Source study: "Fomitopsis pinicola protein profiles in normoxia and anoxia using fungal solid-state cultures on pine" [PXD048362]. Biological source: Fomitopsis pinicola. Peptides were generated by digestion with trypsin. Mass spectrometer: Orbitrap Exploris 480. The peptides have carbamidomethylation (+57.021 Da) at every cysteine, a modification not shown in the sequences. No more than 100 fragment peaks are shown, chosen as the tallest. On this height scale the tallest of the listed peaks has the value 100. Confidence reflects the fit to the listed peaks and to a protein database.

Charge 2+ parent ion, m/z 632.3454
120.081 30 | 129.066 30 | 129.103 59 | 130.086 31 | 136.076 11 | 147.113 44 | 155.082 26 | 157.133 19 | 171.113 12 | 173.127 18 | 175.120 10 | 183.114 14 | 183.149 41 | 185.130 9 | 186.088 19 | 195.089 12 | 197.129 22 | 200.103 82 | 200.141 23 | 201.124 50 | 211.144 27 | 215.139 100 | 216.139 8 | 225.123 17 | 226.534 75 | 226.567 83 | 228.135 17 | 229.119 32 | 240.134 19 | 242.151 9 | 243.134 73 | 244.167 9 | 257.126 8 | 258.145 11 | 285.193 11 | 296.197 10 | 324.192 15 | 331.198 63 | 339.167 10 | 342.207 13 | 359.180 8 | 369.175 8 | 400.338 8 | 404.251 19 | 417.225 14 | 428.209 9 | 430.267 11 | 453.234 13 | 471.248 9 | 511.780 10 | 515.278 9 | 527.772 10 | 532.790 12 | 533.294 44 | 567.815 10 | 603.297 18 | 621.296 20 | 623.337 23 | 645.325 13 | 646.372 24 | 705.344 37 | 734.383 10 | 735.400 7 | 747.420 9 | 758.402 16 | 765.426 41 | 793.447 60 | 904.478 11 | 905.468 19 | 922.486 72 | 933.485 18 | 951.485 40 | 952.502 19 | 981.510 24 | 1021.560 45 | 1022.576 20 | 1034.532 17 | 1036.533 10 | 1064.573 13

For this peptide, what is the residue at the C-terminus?
Lysine, K.

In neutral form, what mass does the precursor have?
Take the m/z, subtract 1.00728, multiply what remains by 2, and you get 1262.676 Da.

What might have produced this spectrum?
ELVEFIEKEK
Probability correct: 99%

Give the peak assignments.
215.139 -> a2, 243.134 -> b2, 922.486 -> y7, 793.447 -> y6, 129.103 -> y1-H2O, 1021.560 -> y8, 533.294 -> y4, 147.113 -> y1, 130.086 -> y1-NH3, 120.081 -> Imm-F, 646.372 -> y5, 623.337 -> parent-H2O^2, 905.468 -> y7-NH3, 404.251 -> y3, 225.123 -> b2-H2O, 324.192 -> b3-H2O, 453.234 -> b4-H2O, 258.145 -> y2-H2O, 904.478 -> y7-H2O, 471.248 -> b4, 515.278 -> y4-H2O

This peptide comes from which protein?
2,3-bisphosphoglycerate-independent phosphoglycerate mutase (FOMPIDRAFT_1024867, S8E343, Fomitopsis schrenkii), residues 170 to 179.